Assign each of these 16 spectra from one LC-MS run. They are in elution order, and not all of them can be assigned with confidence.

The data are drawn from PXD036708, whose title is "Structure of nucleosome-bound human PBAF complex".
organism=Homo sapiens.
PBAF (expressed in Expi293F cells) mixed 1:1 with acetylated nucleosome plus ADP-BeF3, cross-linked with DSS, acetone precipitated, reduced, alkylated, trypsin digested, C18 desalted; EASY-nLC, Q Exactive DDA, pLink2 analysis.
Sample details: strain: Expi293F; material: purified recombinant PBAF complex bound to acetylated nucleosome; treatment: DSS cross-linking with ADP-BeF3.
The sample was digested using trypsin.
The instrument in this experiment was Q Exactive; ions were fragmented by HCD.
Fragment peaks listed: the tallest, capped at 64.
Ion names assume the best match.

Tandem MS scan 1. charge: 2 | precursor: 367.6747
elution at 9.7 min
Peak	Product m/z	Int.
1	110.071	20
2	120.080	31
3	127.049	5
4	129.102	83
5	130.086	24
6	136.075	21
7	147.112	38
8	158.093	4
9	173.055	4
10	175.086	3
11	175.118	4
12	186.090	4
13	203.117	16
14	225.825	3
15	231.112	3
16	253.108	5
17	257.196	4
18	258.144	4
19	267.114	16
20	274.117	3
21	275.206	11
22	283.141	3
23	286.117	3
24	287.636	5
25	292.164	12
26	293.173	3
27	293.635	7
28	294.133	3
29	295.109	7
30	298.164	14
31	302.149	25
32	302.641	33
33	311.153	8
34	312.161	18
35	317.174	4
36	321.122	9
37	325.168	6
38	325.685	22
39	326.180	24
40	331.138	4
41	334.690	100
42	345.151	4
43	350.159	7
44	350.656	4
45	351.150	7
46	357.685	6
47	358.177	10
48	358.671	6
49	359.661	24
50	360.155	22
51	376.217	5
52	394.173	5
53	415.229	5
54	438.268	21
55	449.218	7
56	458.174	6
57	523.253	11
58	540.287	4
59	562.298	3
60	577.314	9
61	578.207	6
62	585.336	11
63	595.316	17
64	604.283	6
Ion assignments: 147.11 = y(1), 415.23 = y(4), 562.30 = y(5), 173.06 = b(2), 129.10 = y(1)-18, 130.09 = y(1)-17, 258.14 = y(2)-17, 358.67 = parent-18^2, 120.08 = imm F
Putative IDs:
* GDFGT[Dehydrated]QK 0.25
* GD[Dehydrated]FGTQK 0.10
* another sequence or form 0.65

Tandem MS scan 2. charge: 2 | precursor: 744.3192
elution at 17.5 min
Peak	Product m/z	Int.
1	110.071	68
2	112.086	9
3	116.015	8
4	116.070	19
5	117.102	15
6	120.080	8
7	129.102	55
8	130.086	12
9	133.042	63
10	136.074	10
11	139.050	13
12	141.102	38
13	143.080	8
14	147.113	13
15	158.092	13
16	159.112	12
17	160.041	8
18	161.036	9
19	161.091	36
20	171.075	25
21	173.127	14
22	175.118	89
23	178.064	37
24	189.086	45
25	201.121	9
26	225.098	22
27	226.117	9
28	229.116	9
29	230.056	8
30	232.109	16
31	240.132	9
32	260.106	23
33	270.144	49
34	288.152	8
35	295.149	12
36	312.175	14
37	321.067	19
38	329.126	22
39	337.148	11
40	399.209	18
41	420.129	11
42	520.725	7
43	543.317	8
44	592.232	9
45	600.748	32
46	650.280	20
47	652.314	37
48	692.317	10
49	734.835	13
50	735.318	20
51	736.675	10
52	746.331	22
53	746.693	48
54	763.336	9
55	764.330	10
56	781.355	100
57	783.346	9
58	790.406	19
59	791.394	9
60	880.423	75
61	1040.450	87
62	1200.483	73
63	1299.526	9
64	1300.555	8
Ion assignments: 175.12 = y(1), 312.18 = y(2), 399.21 = y(3), 652.31 = y(6), 781.36 = y(7), 880.42 = y(8), 1040.45 = y(9), 520.73 = y(9)^2, 1200.48 = y(10), 600.75 = y(10)^2, 650.28 = y(11)^2, 189.09 = b(2), 288.15 = b(3), 158.09 = y(1)-17, 295.15 = y(2)-17, 763.34 = y(7)-18, 764.33 = y(7)-17, 592.23 = y(10)-17^2, 171.08 = b(2)-18, 270.14 = b(3)-18, 161.09 = a(2), 735.32 = parent-18^2, 201.12 = internal-VE-28, 225.10 = internal-SH, 229.12 = internal-VE, 232.11 = internal-VC[Carbamidomethyl]-28, 260.11 = internal-VC[Carbamidomethyl], 321.07 = internal-C[Carbamidomethyl]C[Carbamidomethyl], 110.07 = imm H, 112.09 = imm R-17, 133.04 = imm C(cam)
Putative IDs:
* TSVC[Carbamidomethyl]C[Carbamidomethyl]VED[Dehydrated]GVSHR 0.85
* another sequence or form 0.15
Bond coverage: 9 of 12 | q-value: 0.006

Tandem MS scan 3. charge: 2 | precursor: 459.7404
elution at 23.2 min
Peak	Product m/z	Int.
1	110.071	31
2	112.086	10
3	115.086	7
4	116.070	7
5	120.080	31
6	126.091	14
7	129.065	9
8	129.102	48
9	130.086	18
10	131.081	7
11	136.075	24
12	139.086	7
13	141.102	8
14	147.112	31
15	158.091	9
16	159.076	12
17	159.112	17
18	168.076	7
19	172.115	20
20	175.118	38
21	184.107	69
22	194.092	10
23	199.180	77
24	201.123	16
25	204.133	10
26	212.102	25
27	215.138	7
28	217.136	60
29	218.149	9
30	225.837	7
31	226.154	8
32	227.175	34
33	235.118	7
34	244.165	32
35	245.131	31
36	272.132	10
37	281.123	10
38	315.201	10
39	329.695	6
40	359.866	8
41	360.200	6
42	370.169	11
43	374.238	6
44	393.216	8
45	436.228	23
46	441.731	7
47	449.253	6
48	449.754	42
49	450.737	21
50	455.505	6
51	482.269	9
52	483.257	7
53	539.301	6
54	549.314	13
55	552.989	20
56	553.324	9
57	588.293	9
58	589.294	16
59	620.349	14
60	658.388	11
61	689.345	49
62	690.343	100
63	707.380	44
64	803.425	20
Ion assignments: 175.12 = y(1), 436.23 = y(3), 549.31 = y(4), 620.35 = y(5), 707.38 = y(6), 212.10 = b(2), 370.17 = b(4), 483.26 = b(5), 158.09 = y(1)-17, 272.13 = y(2)-17, 194.09 = b(2)-18, 281.12 = b(3)-18, 184.11 = a(2), 450.74 = parent-18^2, 112.09 = imm R-17, 120.08 = imm F
Putative IDs:
* QT[Dehydrated]SAIFNR 0.90
Bond coverage: 5 of 7 | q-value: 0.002

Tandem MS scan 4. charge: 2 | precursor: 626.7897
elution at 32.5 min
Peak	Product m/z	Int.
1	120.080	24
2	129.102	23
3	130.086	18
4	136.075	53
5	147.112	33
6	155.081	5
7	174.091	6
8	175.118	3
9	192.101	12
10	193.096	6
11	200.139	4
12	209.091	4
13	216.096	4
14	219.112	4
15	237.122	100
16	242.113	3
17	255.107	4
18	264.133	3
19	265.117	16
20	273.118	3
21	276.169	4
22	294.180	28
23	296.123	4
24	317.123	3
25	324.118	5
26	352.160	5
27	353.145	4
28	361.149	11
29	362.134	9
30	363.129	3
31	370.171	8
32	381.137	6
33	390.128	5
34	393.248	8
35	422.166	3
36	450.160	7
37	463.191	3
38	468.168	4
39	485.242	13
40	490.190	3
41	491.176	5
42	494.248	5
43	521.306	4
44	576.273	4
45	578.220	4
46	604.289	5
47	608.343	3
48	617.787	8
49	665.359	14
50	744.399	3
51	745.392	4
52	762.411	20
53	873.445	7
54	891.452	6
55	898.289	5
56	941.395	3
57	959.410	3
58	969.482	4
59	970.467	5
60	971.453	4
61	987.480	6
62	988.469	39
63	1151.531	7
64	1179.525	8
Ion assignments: 147.11 = y(1), 294.18 = y(2), 393.25 = y(3), 521.31 = y(4), 608.34 = y(5), 665.36 = y(6), 762.41 = y(7), 891.45 = y(8), 988.47 = y(9), 1151.53 = y(10), 576.27 = y(10)^2, 265.12 = b(2), 362.13 = b(3), 491.18 = b(4), 959.41 = b(9), 129.10 = y(1)-18, 130.09 = y(1)-17, 276.17 = y(2)-18, 744.40 = y(7)-18, 873.45 = y(8)-18, 970.47 = y(9)-18, 941.40 = b(9)-18, 237.12 = a(2), 617.79 = parent-18^2, 155.08 = internal-PG, 216.10 = internal-SQ, 242.11 = internal-PGS, 255.11 = internal-GSQ-18, 273.12 = internal-GSQ, 324.12 = internal-N[Ammonia-loss]EP, 370.17 = internal-PGSQ, 381.14 = internal-N[Ammonia-loss]EPG, 390.13 = internal-YN[Ammonia-loss]E, 120.08 = imm F, 136.08 = imm Y
Putative IDs:
* TYN[Ammonia-loss]EPGSQVFK 0.90
Bond coverage: 10 of 10 | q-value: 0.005

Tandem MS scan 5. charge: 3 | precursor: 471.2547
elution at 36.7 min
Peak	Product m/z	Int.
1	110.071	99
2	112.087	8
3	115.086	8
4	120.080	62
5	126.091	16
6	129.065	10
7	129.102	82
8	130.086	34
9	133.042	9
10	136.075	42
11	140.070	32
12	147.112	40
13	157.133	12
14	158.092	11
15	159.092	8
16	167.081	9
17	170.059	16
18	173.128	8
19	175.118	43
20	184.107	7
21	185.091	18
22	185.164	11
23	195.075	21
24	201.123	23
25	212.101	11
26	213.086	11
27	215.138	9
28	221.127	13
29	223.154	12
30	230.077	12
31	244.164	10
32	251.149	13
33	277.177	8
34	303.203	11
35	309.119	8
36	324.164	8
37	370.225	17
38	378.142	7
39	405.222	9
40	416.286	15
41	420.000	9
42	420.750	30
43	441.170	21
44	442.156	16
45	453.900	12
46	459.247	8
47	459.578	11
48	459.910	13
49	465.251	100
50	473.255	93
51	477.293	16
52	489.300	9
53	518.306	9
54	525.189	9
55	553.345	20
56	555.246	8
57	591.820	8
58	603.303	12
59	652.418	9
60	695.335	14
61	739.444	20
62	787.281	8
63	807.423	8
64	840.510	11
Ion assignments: 147.11 = y(1), 303.20 = y(3), 416.29 = y(4), 553.35 = y(5), 277.18 = y(5)^2, 652.42 = y(6), 739.44 = y(7), 370.23 = y(7)^2, 420.75 = y(8)^2, 477.29 = y(9)^2, 591.82 = y(11)^2, 129.10 = y(1)-18, 130.09 = y(1)-17, 212.10 = b(2)-18, 213.09 = b(2)-17, 441.17 = b(4)-18, 442.16 = b(4)-17, 555.25 = b(5)-17, 465.25 = parent-18^3, 324.16 = internal-SVH, 110.07 = imm H
Putative IDs:
* QTNDLTSVHLGVK 0.99
Bond coverage: 9 of 12 | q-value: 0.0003 | Peptide ends: one end was not made by the enzyme

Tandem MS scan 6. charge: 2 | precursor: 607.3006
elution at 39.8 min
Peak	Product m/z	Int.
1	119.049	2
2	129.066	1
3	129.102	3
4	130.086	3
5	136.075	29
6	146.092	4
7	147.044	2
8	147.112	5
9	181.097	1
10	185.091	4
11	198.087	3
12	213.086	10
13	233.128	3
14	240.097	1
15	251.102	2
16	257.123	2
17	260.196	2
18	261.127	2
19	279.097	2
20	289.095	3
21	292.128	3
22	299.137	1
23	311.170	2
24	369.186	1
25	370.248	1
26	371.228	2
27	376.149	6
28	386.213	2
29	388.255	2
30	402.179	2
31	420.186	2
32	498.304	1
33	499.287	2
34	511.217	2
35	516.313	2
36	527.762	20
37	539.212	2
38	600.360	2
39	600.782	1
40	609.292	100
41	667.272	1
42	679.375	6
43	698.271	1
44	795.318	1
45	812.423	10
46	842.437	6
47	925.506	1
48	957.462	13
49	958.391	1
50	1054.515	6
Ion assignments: 386.21 = y(3), 812.42 = y(7), 925.51 = y(8), 129.07 = b(1), 289.10 = b(2), 402.18 = b(3), 369.19 = y(3)-17
Putative IDs:
* [Carbamidomethyl]-AC[Carbamidomethyl]IPDTIPNR 0.40
* another sequence or form 0.60

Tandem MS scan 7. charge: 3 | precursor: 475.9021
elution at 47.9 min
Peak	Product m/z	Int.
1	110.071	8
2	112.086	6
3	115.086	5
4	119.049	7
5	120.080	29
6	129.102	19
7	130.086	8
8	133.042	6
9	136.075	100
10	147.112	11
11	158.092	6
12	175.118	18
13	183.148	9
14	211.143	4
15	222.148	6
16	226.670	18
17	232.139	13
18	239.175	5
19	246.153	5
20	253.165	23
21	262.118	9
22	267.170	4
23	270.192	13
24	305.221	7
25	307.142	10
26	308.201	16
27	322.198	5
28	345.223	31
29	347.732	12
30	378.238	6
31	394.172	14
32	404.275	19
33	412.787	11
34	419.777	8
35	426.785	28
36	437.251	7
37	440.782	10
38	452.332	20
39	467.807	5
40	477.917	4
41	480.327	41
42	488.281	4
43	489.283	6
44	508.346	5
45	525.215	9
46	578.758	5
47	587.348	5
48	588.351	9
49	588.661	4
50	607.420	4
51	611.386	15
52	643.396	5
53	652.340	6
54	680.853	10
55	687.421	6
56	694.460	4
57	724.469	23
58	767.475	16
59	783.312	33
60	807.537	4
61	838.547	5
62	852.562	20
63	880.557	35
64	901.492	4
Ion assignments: 147.11 = y(1), 307.14 = y(2), 394.17 = y(3), 525.22 = y(4), 783.31 = y(6), 578.76 = y(9)^2, 270.19 = b(2), 480.33 = b(4), 643.40 = b(5), 322.20 = b(5)^2, 901.49 = b(7), 129.10 = y(1)-18, 130.09 = y(1)-17, 253.17 = b(2)-17, 175.12 = b(3)-18^2, 452.33 = a(4), 112.09 = imm R-17, 120.08 = imm F, 133.04 = imm C(cam), 136.08 = imm Y
Putative IDs:
* LRPLYQ[Ammonia-loss]FMSC[Carbamidomethyl]K 0.75
* another sequence or form 0.25

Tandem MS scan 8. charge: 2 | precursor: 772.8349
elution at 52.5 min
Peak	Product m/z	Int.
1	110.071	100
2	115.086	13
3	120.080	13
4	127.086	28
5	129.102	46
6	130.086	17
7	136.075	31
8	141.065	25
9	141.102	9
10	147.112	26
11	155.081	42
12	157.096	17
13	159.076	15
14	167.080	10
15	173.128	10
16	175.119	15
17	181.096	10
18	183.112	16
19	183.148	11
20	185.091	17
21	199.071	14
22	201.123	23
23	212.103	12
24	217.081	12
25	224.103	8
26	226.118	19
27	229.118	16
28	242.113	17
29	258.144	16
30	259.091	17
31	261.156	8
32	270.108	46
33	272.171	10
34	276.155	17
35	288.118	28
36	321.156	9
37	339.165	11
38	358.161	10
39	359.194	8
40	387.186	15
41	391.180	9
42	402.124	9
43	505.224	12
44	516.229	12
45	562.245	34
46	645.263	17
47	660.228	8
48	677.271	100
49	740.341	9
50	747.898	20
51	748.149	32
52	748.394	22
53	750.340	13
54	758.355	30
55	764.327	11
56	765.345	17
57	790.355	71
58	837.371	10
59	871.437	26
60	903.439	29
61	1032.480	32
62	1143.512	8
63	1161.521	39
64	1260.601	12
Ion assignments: 147.11 = y(1), 261.16 = y(2), 750.34 = y(6), 837.37 = y(7), 201.12 = b(2), 129.10 = y(1)-18, 130.09 = y(1)-17, 183.11 = b(2)-18, 173.13 = a(2), 764.33 = parent-17^2, 120.08 = imm F, 136.08 = imm Y
Putative IDs:
* LSMDFNSPNDYNK 0.85
* another sequence or form 0.15
Bond coverage: 5 of 12 | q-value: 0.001 | Peptide ends: one end was not made by the enzyme

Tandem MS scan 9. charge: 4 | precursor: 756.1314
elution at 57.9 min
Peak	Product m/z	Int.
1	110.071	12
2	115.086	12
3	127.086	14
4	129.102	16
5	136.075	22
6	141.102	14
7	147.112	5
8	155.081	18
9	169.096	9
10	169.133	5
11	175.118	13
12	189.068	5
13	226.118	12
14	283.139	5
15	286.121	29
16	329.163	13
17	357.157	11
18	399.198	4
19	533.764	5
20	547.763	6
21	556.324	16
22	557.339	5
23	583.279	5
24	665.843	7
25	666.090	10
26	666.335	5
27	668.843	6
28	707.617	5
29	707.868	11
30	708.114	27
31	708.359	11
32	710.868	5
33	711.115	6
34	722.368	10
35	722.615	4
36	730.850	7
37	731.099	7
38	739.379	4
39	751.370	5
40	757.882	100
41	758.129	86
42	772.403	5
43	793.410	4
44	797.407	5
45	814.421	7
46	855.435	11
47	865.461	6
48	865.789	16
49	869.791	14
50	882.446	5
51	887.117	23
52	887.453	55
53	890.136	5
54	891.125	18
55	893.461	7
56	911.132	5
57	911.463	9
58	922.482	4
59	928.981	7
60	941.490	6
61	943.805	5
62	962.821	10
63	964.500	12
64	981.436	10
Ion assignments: 147.11 = y(1), 893.46 = y(17)^2, 928.98 = y(18)^2, 964.50 = y(19)^2, 981.44 = b(10), 547.76 = b(11)^2, 583.28 = b(12)^2, 129.10 = y(1)-18, 169.10 = a(2)
Putative IDs:
* VD[Dehydrated]RQPSGDSGLAAETSAISQDLEGVPPSKK 0.15
* VDRQPS[Dehydrated]GDSGLAAETSAISQDLEGVPPSKK 0.10
* VDRQPSGD[Dehydrated]SGLAAETSAISQDLEGVPPSKK 0.10
* VDRQPSGDS[Dehydrated]GLAAETSAISQDLEGVPPSKK 0.05
* another sequence or form 0.60

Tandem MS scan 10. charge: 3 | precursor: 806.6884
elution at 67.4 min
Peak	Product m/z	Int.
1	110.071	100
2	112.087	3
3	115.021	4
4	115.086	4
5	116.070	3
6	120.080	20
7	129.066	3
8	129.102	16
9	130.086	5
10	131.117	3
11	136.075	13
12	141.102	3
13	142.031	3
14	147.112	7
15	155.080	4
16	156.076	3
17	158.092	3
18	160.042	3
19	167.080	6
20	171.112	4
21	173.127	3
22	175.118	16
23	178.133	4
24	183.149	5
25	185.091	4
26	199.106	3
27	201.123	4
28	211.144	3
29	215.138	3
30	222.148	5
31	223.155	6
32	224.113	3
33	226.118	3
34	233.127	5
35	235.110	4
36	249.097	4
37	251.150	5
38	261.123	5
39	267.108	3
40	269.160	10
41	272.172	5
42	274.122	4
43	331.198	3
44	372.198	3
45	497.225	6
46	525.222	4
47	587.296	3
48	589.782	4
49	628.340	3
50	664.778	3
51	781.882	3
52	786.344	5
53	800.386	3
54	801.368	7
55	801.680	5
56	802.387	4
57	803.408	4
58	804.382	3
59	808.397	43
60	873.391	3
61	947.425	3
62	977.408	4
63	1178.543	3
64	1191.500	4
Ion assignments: 269.16 = y(2), 977.41 = y(8), 947.43 = y(15)^2, 274.12 = b(2), 525.22 = b(4), 1191.50 = b(9), 664.78 = b(10)^2, 251.15 = y(2)-18, 497.23 = a(4), 110.07 = imm H, 120.08 = imm F, 136.08 = imm Y
Putative IDs:
* IC[Carbamidomethyl]NHPYMFQHIEESFSEHL 0.70
* another sequence or form 0.30

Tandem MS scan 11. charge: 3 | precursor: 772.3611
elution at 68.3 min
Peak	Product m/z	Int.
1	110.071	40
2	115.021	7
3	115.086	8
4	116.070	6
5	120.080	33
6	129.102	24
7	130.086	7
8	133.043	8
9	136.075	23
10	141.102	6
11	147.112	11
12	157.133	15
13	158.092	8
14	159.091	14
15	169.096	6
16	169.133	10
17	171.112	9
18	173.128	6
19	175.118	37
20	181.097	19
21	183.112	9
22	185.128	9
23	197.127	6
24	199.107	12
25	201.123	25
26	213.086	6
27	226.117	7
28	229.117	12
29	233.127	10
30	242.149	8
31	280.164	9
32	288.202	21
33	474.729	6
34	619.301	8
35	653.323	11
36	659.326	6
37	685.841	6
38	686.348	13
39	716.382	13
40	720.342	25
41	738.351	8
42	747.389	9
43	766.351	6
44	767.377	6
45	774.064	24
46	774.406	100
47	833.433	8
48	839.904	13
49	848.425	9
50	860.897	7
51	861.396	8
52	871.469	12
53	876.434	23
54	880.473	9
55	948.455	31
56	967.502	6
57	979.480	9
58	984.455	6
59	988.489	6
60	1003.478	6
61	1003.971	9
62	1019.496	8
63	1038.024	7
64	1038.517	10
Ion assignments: 175.12 = y(1), 619.30 = y(5), 720.34 = y(6), 833.43 = y(7), 948.46 = y(8), 474.73 = y(8)^2, 1019.50 = y(9), 747.39 = b(6), 876.43 = b(7), 158.09 = y(1)-17, 766.35 = parent-18^3, 120.08 = imm F, 133.04 = imm C(cam), 136.08 = imm Y, 159.09 = imm W
Putative IDs:
* RFWASVEPYC[Carbamidomethyl]ADITSEEVR 0.90
Bond coverage: 8 of 18 | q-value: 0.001 | Peptide ends: one end was not made by the enzyme

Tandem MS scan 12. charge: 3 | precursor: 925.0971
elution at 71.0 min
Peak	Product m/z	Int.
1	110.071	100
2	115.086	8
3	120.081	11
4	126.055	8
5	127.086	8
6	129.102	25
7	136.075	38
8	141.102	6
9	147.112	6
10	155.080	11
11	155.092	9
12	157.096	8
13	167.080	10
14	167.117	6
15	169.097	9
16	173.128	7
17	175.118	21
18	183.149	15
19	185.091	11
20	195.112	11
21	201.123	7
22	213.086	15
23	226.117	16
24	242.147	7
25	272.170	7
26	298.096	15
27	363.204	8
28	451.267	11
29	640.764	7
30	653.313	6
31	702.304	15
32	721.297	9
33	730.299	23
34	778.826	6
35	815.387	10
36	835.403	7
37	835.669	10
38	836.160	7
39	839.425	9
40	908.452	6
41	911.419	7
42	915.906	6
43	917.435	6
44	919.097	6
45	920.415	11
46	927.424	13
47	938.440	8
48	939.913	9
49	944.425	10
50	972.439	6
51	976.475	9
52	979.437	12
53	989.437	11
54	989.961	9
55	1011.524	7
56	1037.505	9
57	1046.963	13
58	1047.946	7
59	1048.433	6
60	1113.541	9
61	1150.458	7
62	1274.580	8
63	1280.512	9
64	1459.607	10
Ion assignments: 147.11 = y(1), 702.30 = y(8), 815.39 = y(9), 944.43 = y(10), 242.15 = b(2), 1048.43 = b(9), 129.10 = y(1)-18, 919.10 = parent-18^3
Putative IDs:
* IQSETNQC[Carbamidomethyl]SLISNGPSLELGEN[Ammonia-loss]GASGK 0.30
* another sequence or form 0.70

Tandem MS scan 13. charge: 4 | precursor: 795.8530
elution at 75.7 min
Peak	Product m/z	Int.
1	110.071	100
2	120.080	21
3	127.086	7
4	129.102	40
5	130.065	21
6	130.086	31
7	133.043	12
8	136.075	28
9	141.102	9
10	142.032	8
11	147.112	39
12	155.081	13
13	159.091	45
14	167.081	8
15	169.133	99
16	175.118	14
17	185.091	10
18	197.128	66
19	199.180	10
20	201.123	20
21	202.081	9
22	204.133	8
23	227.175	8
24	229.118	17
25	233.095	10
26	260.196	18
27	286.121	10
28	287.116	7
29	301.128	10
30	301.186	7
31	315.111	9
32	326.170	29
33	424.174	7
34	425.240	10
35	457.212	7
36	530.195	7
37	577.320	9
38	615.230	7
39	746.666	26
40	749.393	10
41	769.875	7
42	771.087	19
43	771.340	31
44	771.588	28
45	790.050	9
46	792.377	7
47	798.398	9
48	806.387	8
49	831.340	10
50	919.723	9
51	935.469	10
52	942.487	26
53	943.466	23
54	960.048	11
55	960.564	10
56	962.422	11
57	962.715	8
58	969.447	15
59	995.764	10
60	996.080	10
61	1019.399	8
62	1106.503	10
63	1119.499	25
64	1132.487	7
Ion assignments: 147.11 = y(1), 260.20 = y(2), 577.32 = y(4), 806.39 = y(6), 969.45 = y(7), 1106.50 = y(8), 1119.50 = y(17)^2, 746.67 = y(17)^3, 771.09 = y(25)^4, 197.13 = b(2), 425.24 = b(4), 129.10 = y(1)-18, 130.09 = y(1)-17, 169.13 = a(2), 127.09 = internal-PG-28, 155.08 = internal-PG, 201.12 = internal-VE-28, 202.08 = internal-SN, 229.12 = internal-VE, 301.13 = internal-HY, 315.11 = internal-PGC[Carbamidomethyl], 326.17 = internal-PVE, 457.21 = internal-PVEM, 530.20 = internal-HYND, 615.23 = internal-PGC[Carbamidomethyl]HY, 110.07 = imm H, 120.08 = imm F, 133.04 = imm C(cam), 136.08 = imm Y, 159.09 = imm W, 771.34 = y(25)^4+i, 771.59 = y(25)^4+2i
Putative IDs:
* VPVEMSNGEPGC[Carbamidomethyl]HYFEQLHYNDMWLK 0.90
Bond coverage: 10 of 25 | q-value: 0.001 | Peptide ends: one end was not made by the enzyme

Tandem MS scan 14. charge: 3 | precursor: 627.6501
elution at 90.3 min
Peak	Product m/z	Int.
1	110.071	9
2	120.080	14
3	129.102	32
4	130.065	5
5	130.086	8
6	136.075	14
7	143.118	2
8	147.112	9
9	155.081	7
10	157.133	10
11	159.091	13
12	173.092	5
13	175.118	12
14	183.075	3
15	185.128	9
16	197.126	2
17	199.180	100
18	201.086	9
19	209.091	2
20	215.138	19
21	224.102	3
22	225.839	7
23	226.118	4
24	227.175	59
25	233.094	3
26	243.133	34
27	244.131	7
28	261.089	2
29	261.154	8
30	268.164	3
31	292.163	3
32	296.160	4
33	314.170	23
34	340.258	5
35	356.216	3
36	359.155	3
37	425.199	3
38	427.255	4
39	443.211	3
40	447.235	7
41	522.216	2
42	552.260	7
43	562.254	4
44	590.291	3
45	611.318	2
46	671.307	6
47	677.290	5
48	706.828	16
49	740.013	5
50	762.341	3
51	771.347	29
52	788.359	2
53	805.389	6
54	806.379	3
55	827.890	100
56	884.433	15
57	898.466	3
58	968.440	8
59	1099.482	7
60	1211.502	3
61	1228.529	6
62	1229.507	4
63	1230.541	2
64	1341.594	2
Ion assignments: 147.11 = y(1), 261.15 = y(2), 447.24 = y(3), 562.25 = y(4), 677.29 = y(5), 805.39 = y(6), 968.44 = y(7), 1099.48 = y(8), 1228.53 = y(9), 671.31 = y(10)^2, 706.83 = y(11)^2, 771.35 = y(12)^2, 827.89 = y(13)^2, 552.26 = y(13)^3, 884.43 = y(14)^2, 227.18 = b(2), 340.26 = b(3), 129.10 = y(1)-18, 130.09 = y(1)-17, 244.13 = y(2)-17, 788.36 = y(6)-17, 1211.50 = y(9)-17, 762.34 = y(12)-18^2, 199.18 = a(2), 157.13 = internal-AL-28, 173.09 = internal-EA-28, 183.08 = internal-EA-18, 185.13 = internal-AL, 201.09 = internal-EA, 215.14 = internal-LE-28, 233.09 = internal-EM-28, 243.13 = internal-LE, 261.09 = internal-EM, 292.16 = internal-YK, 296.16 = internal-LEA-18, 314.17 = internal-LEA, 356.22 = internal-LLE, 359.16 = internal-KDD, 427.26 = internal-LLEA, 443.21 = internal-EALE, 522.22 = internal-YKDD, 136.08 = imm Y, 159.09 = imm W
Putative IDs:
* LLLEALEMYKDDWNK 0.99
Bond coverage: 14 of 14 | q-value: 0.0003 | Peptide ends: one end was not made by the enzyme

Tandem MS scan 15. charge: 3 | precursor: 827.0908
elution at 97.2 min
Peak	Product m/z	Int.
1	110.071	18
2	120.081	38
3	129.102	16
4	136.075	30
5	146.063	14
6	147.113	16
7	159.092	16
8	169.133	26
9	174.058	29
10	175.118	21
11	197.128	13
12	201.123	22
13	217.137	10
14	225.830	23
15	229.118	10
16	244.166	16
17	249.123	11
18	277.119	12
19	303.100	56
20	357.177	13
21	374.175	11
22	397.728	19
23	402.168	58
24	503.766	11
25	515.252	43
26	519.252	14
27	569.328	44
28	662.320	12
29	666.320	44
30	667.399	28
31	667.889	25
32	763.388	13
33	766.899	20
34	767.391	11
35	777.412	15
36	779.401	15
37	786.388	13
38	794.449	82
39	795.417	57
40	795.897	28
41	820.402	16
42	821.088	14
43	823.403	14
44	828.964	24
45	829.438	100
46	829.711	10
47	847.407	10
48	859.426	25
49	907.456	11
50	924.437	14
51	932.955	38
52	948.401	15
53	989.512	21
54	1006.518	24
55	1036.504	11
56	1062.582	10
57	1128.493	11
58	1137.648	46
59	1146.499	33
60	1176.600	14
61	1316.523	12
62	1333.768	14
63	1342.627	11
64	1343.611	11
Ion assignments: 147.11 = y(1), 244.17 = y(2), 1137.65 = y(10), 569.33 = y(10)^2, 1333.77 = y(12), 667.40 = y(12)^2, 229.12 = b(2), 948.40 = b(8), 1146.50 = b(10), 1342.63 = b(12), 129.10 = y(1)-18, 1128.49 = b(10)-18, 201.12 = a(2), 821.09 = parent-18^3
Putative IDs:
* DLTKDMEDPTPVPNIEEVVLPK 0.85
* another sequence or form 0.15
Bond coverage: 6 of 21 | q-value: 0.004 | Peptide ends: one end was not made by the enzyme

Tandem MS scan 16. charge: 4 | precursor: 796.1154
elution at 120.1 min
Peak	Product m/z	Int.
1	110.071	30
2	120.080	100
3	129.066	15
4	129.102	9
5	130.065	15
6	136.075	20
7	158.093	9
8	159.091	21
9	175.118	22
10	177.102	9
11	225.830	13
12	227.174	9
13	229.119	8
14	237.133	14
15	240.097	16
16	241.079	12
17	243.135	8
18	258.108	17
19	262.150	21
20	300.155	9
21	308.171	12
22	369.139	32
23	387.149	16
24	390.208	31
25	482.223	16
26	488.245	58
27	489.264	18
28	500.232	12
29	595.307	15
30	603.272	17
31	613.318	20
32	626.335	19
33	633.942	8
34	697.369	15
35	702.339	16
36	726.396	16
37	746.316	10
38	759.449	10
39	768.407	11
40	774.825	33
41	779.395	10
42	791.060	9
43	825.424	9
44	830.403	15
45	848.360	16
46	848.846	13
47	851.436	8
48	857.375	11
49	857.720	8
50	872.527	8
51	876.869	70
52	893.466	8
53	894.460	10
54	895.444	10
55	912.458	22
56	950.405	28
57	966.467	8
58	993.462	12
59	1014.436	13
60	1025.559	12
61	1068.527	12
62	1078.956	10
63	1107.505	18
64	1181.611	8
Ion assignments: 175.12 = y(1), 262.15 = y(2), 390.21 = y(4), 626.34 = y(6), 697.37 = y(7), 768.41 = y(8), 746.32 = y(13)^2, 774.83 = y(14)^2, 848.36 = y(15)^2, 876.87 = y(16)^2, 950.41 = y(17)^2, 633.94 = y(17)^3, 1014.44 = y(18)^2, 1078.96 = y(19)^2, 387.15 = b(3), 500.23 = b(4), 613.32 = b(5), 726.40 = b(6), 912.46 = b(8), 158.09 = y(1)-17, 966.47 = y(10)-64, 241.08 = b(2)-18, 369.14 = b(3)-18, 482.22 = b(4)-18, 595.31 = b(5)-18, 894.46 = b(8)-18, 895.44 = b(8)-17, 129.07 = internal-GA, 227.17 = internal-LL, 229.12 = internal-LD, 237.13 = internal-HV, 240.10 = internal-EQ-18, 243.14 = internal-IE, 258.11 = internal-EQ, 300.16 = internal-LDA, 308.17 = internal-AHV, 110.07 = imm H, 120.08 = imm F, 159.09 = imm W
Putative IDs:
* EEQLLLDAIEQFGFGNW[Dioxidation]EDM[Oxidation]AAHVGASR 0.85
* another sequence or form 0.15
Bond coverage: 18 of 27 | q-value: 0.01